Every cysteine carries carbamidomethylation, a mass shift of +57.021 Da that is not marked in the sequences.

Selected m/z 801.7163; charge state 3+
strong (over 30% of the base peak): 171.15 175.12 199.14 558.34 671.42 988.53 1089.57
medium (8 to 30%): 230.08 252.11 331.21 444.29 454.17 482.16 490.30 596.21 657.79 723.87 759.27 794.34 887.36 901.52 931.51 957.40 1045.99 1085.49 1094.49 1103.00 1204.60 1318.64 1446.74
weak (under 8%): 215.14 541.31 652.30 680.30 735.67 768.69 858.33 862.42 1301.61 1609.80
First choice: VVDDNHNYKNDTGMELNLGVR
Match confidence: 99%
PTMs: none
Formula: C100H159N31O36S
Calculated monoisotopic mass: 2402.1285 Da
Precursor mass error: -0.6 ppm
Matched intensity: 90%
Backbone bonds with an ion: 15 of 20
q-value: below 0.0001
Protein match: Exported protein (VSAL_I2039, B6EHR2)
Location: 101-121
Taxon: Aliivibrio salmonicida
Neutral mass: 2402.127 Da
Matched peaks: a2 = 171.15; y1 = 175.12; b2 = 199.14; internal DN = 230.08; internal NH = 252.11; y3 = 331.21; y4 = 444.29; internal DDNH = 482.16; y5-NH3 = 541.31; y5 = 558.34; a6 = 652.30; b11++ = 657.79; y6 = 671.42; b6 = 680.30; y13++ = 723.87; y19+++ = 735.67; y20+++ = 768.69; b7 = 794.34; y15++ = 862.42; y8 = 931.51; b8 = 957.40; y9 = 988.53; b9 = 1085.49; y10 = 1089.57; y19-NH3++ = 1094.49; y19++ = 1103.00; y11 = 1204.60; y12-NH3 = 1301.61; y12 = 1318.64; y13 = 1446.74; y14 = 1609.80

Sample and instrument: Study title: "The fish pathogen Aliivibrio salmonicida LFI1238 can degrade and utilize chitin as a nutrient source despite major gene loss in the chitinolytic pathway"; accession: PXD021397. The sample derives from Aliivibrio salmonicida LFI1238. Sample details: strain: LFI1238; medium: minimal medium with 1% beta-chitin as sole carbon source; time: mid-exponential phase. Protease: trypsin. Precursors were fragmented using HCD; instrument: Q Exactive.